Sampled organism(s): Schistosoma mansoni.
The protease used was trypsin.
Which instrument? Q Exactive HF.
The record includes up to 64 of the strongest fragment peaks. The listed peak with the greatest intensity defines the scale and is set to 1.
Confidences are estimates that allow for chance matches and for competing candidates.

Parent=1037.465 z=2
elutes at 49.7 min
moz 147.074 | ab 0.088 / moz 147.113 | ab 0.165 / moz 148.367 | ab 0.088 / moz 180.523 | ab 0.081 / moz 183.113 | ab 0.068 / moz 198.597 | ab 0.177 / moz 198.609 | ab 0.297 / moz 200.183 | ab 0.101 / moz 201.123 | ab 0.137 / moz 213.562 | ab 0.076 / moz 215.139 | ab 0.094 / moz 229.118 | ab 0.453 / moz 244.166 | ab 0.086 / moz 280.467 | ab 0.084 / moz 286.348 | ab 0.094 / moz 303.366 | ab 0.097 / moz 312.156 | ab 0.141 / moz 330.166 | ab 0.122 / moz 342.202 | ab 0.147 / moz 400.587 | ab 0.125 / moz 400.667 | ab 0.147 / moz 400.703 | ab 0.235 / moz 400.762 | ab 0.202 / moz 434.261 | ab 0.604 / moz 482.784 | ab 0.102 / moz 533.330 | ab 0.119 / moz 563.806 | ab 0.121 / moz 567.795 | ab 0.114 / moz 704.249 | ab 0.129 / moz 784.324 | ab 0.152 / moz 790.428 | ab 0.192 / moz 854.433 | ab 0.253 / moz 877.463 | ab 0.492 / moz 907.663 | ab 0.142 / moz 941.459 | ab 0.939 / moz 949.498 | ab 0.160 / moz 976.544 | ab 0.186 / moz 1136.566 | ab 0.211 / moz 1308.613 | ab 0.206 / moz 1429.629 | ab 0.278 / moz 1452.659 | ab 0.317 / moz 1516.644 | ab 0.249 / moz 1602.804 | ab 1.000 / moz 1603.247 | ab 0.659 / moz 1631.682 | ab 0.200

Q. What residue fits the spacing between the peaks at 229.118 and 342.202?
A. With a residue mass of 113.084, leucine or isoleucine (L/I) matches the gap of 113.084.

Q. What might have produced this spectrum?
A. LDLTDSGGDC[Carbamidomethyl]VSSM[Oxidation]SVSSIK [99%]

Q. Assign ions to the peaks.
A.
147.113: y1
201.123: a2
229.118: b2
312.156: int(DLT-H2O)
330.166: int(DLT)
342.202: b3
434.261: y4
533.330: y5
790.428: y8-CH4SO
854.433: y8
877.463: y9-CH4SO
941.459: y9
1136.566: y11-CH4SO
1308.613: y13-CH4SO
1429.629: y14
1452.659: y15-CH4SO
1631.682: y16